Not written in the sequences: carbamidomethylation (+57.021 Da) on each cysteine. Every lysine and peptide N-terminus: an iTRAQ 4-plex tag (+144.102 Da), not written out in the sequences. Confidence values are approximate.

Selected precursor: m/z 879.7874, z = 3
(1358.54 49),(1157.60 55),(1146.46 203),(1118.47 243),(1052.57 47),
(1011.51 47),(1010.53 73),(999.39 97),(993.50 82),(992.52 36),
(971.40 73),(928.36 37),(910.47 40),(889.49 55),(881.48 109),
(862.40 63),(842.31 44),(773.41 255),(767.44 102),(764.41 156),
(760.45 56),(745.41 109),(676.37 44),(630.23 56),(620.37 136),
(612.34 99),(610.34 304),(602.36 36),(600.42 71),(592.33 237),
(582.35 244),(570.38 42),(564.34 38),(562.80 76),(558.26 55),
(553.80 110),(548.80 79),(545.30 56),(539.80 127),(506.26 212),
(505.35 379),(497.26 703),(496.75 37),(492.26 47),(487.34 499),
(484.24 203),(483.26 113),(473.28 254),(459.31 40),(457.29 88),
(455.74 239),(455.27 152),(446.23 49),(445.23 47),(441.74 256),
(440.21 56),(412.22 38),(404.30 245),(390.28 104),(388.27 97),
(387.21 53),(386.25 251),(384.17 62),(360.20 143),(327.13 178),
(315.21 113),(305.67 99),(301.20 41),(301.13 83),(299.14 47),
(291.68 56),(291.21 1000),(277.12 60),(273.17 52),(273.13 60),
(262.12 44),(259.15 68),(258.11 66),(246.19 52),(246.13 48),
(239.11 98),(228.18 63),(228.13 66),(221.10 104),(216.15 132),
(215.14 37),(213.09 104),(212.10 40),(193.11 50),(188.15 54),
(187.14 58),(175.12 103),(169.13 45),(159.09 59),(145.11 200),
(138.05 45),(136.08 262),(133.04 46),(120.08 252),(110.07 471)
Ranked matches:
- AVASHYHTIVQEFENFDTLK [99%]
Mods: only the fixed ones
Mass error: -2.8 ppm
Share of listed intensity explained: 67%
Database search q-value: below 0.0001
Protein match: EF-hand calcium-binding domain-containing protein 6 (Efcab6, Q6P1E8)
Protein positions: 1190-1209
Organism: Mus musculus
Stretches of unproven order: none
Annotated peaks:
y1 291.21
y2 404.30
y3 505.35
y4 620.37
y5 767.44
y6 881.48
y7 1010.53
y8 1157.60
b1 216.15
b2 315.21
b3 386.25
b4 473.28
b5 610.34
b5^2 305.67
b6 773.41
b6^2 387.21
b7 910.47
b7^2 455.74
b8 1011.51
b8^2 506.26
b9^2 562.80
b10^2 612.34
b11^2 676.37
y3-18 487.34
y4-18 602.36
y7-18 992.52
b4-18 455.27
b5-18 592.33
b8-18 993.50
b8-18^2 497.26
b9-18^2 553.80
a1 188.15
a5 582.35
a6 745.41
internal TI-28 187.14
internal TI 215.14
internal HT-18 221.10
internal VQ 228.13
internal HT 239.11
internal QE 258.11
internal NF 262.12
internal HY-28 273.13
internal EF 277.12
internal HY 301.13
Imm-H 110.07
Imm-F 120.08
Imm-Y 136.08
whole tag 145.11

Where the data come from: Sample organism: Mus musculus. The sample: material: sperm; itraq mix: Cmtm4 knockout and wild type. Cleaved with trypsin. These spectra were measured on Q Exactive.